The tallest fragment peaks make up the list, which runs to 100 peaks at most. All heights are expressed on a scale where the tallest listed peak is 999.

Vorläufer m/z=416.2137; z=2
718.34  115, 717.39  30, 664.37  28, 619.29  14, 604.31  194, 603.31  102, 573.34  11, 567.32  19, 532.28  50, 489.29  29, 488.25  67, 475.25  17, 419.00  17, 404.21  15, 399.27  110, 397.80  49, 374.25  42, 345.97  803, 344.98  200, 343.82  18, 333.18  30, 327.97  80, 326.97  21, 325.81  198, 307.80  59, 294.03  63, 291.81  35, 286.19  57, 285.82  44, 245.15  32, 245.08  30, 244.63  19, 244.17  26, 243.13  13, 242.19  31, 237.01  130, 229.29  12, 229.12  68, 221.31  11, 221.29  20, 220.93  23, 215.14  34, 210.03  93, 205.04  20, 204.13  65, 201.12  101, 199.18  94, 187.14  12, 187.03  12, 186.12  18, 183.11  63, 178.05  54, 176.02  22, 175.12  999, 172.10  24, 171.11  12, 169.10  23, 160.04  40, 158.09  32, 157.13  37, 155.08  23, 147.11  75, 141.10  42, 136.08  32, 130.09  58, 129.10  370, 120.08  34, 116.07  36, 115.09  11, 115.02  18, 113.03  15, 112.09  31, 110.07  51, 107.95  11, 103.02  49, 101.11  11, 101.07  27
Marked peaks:
147.11  y1+ +K
204.13  y2+ +G
333.18  y3+ +E
404.21  y4+ +A
475.25  y5+ +A
532.28  y6+ +G
603.31  y7+ +A
718.34  y8+ +D
229.12  b2+ +LD
129.10  y1-H2O+
130.09  y1-NH3+
186.12  y2-H2O+
201.12  a2+
101.11  imm(K)
Matches:
- LDAGAAEGK	90%
Molecular formula: C34H58N10O14 | Monoisotopic mass: 830.4134 Da | Explained intensity: 20% | Bond coverage: 8 of 8 | Neutral mass: 830.413 Da | Residues whose order the peaks leave open: none

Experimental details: Proteins were subjected to digestion with trypsin. Acquisition was done on Orbitrap Fusion. Where isotope peaks gave a fragment's charge, it was converted to its singly charged m/z.